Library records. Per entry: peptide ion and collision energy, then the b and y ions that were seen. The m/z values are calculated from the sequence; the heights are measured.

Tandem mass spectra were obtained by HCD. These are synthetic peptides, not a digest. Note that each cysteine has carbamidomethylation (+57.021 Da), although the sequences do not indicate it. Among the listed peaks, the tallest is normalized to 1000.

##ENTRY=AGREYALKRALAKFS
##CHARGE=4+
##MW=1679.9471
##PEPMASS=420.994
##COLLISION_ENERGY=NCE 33
Peak m/z;height;label
106.050;810;y1+
129.066;100;b2+
207.608;70;b4++
253.118;1000;y2+
285.167;400;b3+
289.140;110;b5++
324.659;80;b6++
345.222;160;y9+++
349.202;80;b9+++
368.901;140;y10+++
381.213;150;y3+
396.740;90;y7++
410.575;30;b11+++
414.210;780;b4+
423.256;130;y11+++
434.254;60;b12+++
460.787;640;y8++
466.270;10;y12+++
476.953;520;b13+++
517.329;670;y9++
523.299;120;b9++
525.975;330;b14+++
537.311;660;y14+++
552.848;320;y10++
558.817;80;b10++
565.334;20;y5+
577.273;750;b5+
615.359;490;b11++
634.380;40;y11++
648.310;630;b6+
650.878;580;b12++
698.901;30;y12++
714.925;540;b13++
761.394;70;b7+
792.473;20;y7+
920.568;20;y8+

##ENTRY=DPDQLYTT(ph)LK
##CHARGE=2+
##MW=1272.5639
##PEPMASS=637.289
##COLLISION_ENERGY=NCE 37
Peak m/z;height;label
147.113;750;y1+
213.087;1000;b2+
260.197;400;y2+
328.114;590;b3+
441.211;90;y3+
456.173;470;b4+
569.257;230;b5+
705.322;140;y5+
818.406;190;y6+

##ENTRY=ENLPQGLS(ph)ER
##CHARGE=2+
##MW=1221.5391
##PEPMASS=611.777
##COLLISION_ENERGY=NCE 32
Peak m/z;height;label
175.119;160;y1+
244.093;1000;b2+
304.162;130;y2+
357.177;120;b3+
433.692;380;y7++
471.160;50;y3+
490.234;30;y8++
641.265;150;y5+
866.377;560;y7+
979.461;40;y8+

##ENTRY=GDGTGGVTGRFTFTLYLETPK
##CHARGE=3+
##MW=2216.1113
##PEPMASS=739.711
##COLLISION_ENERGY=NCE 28
Peak m/z;height;label
147.113;90;y1+
173.056;90;b2+
230.077;40;b3+
244.166;170;y2+
331.125;80;b4+
345.213;100;y3+
388.146;40;b5+
474.256;30;y4+
587.340;70;y5+
627.299;30;b13++
677.823;40;b14++
734.365;50;b15++
750.403;230;y6+
786.925;160;y13++
837.448;460;y14++
863.487;130;y7+
886.983;240;y15++
915.493;400;y16++
944.004;1000;y17++
964.535;100;y8+
994.528;100;y18++
1023.039;160;y19++
1111.603;70;y9+

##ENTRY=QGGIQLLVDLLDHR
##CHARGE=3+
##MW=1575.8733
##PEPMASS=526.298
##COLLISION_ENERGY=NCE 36
Peak m/z;height;label
156.593;10;y2++
175.119;160;y1+
186.087;20;b2+
243.109;40;b3+
270.648;20;y4++
312.178;1000;y2+
327.190;50;y5++
356.193;80;b4+
384.704;50;y6++
427.205;130;y3+
434.238;60;y7++
484.251;80;b5+
490.780;30;y8++
540.289;180;y4+
547.322;10;y9++
597.336;80;b6+
653.373;260;y5+
710.420;20;b7+
768.400;490;y6+
867.468;330;y7+
980.552;120;y8+
1093.636;30;y9+

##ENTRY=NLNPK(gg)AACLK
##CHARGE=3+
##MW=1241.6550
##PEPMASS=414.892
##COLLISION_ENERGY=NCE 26
Peak m/z;height;label
147.113;70;y1+
228.134;340;b2+
260.197;60;y2+
281.655;10;y5++
341.188;30;b5++
342.177;110;b3+
402.723;40;y6++
412.225;10;b7++
420.228;110;y3+
439.230;20;b4+
451.250;1000;y7++
491.265;260;y4+
508.271;260;y8++
562.302;850;y5+
564.813;80;y9++
804.440;30;y6+
901.492;50;y7+

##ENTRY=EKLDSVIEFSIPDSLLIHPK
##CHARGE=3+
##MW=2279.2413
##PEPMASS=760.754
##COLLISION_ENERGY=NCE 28
Peak m/z;height;label
147.113;20;y1+
244.166;110;y2+
258.145;20;b2+
371.229;20;b3+
381.224;110;y3+
486.256;20;b4+
494.309;60;y4+
510.298;670;y9++
566.840;20;y10++
574.795;40;b10++
607.393;80;y5+
672.356;50;b6+
720.477;20;y6+
785.440;70;b7+
807.509;100;y7+
914.483;120;b8+
922.536;80;y8+
1019.588;1000;y9+
1061.551;60;b9+
1148.583;130;b10+
1219.704;50;y11+
1261.667;60;b11+

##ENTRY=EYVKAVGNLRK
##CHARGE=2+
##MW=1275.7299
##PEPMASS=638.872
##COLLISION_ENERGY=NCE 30
Peak m/z;height;label
147.113;80;y1+
293.113;530;b2+
392.182;110;b3+
443.285;440;y8++
492.819;430;y9++
520.277;60;b4+
565.819;230;b10++
574.351;140;y10++
587.362;440;y5+
591.314;140;b5+
686.431;470;y6+
690.382;70;b6+
757.468;1000;y7+
885.563;520;y8+
984.631;150;y9+

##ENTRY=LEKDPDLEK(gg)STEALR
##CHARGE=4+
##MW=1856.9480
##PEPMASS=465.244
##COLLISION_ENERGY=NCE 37
Peak m/z;height;label
175.119;420;y1+
243.134;160;b2+
243.632;30;b4++
288.203;210;y2+
292.158;20;b5++
349.671;70;b6++
359.240;660;y3+
371.229;50;b3+
458.240;60;y11+++
459.754;50;y7++
486.256;300;b4+
488.283;620;y4+
583.309;50;b5+
589.330;510;y5+
676.362;1000;y6+
686.857;40;y11++
698.336;270;b6+
811.420;50;b7+
918.500;130;y7+
940.462;30;b8+
1047.543;50;y8+
1275.654;20;y10+

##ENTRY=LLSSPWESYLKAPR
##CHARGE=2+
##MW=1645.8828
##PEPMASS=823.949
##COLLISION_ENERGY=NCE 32
Peak m/z;height;label
175.119;60;y1+
227.175;390;b2+
272.172;200;y2+
314.207;110;b3+
343.209;310;y3+
401.239;30;b4+
417.745;10;y7++
471.304;170;y4+
575.306;120;y9++
584.388;150;y5+
623.833;1000;y10++
667.349;320;y11++
688.366;10;b12++
710.865;280;y12++
747.451;160;y6+
767.407;110;y13++
813.414;10;b7+
834.483;500;y7+
963.526;430;y8+
1149.605;300;y9+
1246.658;900;y10+
1333.690;140;y11+
1375.726;20;b12+
1420.722;440;y12+
1533.806;20;y13+

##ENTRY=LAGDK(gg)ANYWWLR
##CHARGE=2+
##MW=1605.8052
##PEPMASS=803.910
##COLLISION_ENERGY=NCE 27
Peak m/z;height;label
175.119;440;y1+
185.128;180;b2+
288.203;290;y2+
357.177;190;b4+
474.282;630;y3+
599.315;340;b5+
625.825;240;y8++
660.362;550;y4+
670.352;190;b6+
683.339;160;y9++
711.849;1000;y10++
747.368;890;y11++
823.425;250;y5+
937.468;790;y6+
947.458;190;b8+
1008.505;940;y7+
1250.643;190;y8+
1422.691;190;y10+

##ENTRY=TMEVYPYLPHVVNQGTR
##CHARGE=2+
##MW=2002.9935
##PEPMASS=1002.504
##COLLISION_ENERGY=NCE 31
Peak m/z;height;label
175.119;30;y1+
233.095;230;b2+
362.138;520;b3+
455.746;50;y8++
461.206;220;b4+
504.273;130;y9++
560.815;50;y10++
575.290;60;y5+
624.270;40;b5+
674.358;100;y6+
690.873;240;y12++
721.323;30;b6+
772.404;130;y13++
773.426;70;y7+
884.386;30;b7+
886.460;20;y15++
910.485;60;y8+
997.470;20;b8+
1007.538;1000;y9+
1120.622;110;y10+
1283.686;90;y11+
1380.738;870;y12+
1543.802;160;y13+
1642.870;20;y14+

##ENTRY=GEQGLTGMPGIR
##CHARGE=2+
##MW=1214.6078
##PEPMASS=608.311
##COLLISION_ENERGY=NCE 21
Peak m/z;height;label
175.119;100;y1+
187.071;190;b2+
315.130;210;b3+
345.224;40;y3+
372.151;130;b4+
442.277;710;y4+
485.235;390;b5+
515.279;670;y10++
573.318;130;y5+
586.283;280;b6+
630.339;710;y6+
643.305;50;b7+
731.387;1000;y7+
774.345;260;b8+
844.471;160;y8+
901.492;480;y9+
1029.551;50;y10+
1041.503;40;b11+